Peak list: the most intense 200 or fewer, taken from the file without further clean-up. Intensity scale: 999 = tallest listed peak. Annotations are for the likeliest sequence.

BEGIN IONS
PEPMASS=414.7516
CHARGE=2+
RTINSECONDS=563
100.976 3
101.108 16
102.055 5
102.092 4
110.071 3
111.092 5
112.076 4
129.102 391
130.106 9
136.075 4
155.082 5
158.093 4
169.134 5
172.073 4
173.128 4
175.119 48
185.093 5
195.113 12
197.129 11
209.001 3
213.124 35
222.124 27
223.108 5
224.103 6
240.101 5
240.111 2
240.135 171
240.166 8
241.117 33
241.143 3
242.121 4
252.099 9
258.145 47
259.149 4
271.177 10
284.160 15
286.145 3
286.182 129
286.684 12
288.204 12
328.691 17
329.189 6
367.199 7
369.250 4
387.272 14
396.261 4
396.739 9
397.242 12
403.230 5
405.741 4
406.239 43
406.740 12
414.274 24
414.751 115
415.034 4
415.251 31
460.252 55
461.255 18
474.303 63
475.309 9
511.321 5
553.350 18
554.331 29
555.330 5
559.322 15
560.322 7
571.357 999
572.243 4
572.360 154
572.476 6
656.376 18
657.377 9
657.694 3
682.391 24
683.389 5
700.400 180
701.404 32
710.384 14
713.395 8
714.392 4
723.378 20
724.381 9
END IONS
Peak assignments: y1 +R (175.119), y2 +L (288.204), y3 +V (387.272), y4 +S (474.303), y5 +P (571.357), y5^2+ (286.182), y6 +E (700.400), b2 +KE (258.145), y1-NH3 (158.093), y2-NH3 (271.177), y5-H2O (553.350), y5-NH3 (554.331), y6-H2O (682.391), b2-H2O (240.135), b2-NH3 (241.117), a1 (101.108), precursor-NH3^2+ (406.239), precursor^2+ (414.751), internal-PS (185.093), internal-PSV (284.160), internal-PSVL (397.242), imm E (102.055), b2-NH3 iso1 (242.121), b2 iso1 (259.149), y5^2+ iso1 (286.684), precursor-NH3^2+ iso1 (406.740), precursor^2+ iso1 (415.251), y4 iso1 (475.309), y5-NH3 iso1 (555.330), y5 iso1 (572.360), y6-H2O iso1 (683.389), y6 iso1 (701.404)
Proposed peptide: KEPSVLR (leaning, 75%); or KEPSVIR (doubtful, 25%)

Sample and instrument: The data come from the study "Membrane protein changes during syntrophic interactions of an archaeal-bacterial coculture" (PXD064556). Organisms in this study: Nitratidesulfovibrio vulgaris str. Hildenborough and Methanococcus maripaludis S2. Conditions of this sample: treatment: monoculture; material: whole cells; medium: CCMA medium, anaerobic, 37 °C; time: stationary phase. The peptides result from digestion with trypsin. Spectra were acquired by HCD fragmentation; the instrument was Orbitrap Exploris 480.